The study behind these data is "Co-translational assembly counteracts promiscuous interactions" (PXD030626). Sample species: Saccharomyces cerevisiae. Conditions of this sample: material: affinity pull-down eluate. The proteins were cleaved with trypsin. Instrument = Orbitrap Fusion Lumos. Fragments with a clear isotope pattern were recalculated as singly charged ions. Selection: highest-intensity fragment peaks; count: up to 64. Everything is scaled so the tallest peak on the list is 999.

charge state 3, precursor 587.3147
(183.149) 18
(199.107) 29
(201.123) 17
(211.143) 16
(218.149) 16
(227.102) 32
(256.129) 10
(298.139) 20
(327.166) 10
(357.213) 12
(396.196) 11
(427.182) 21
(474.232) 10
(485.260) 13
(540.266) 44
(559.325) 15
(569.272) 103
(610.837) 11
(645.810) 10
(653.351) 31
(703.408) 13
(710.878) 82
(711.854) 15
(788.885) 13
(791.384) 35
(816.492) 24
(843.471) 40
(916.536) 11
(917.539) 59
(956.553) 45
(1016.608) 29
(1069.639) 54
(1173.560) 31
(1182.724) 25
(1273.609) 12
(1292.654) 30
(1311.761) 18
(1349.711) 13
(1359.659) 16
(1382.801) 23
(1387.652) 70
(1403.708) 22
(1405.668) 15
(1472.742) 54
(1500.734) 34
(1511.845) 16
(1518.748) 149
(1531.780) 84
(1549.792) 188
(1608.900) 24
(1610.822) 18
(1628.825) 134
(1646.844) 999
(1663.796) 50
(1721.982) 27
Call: IPEAEILLNIQNNIK with a calcium ion in place of two protons (+37.947 Da) (unlocalised)
Confidence in the match: very likely
Interpreted peaks:
- 843.471: y7
- 956.553: y8
- 1069.639: y9
- 1182.724: y10
- 1349.711: y11
- 710.878: y12++
- 1549.792: y13
- 1646.844: y14
- 211.143: b2
- 1500.734: b13
- 357.213: y3-NH3
- 1531.780: y13-H2O
- 1628.825: y14-H2O
- 183.149: a2
- 1472.742: a13
- 199.107: PE-CO internal
- 227.102: PE internal
- 298.139: PEA internal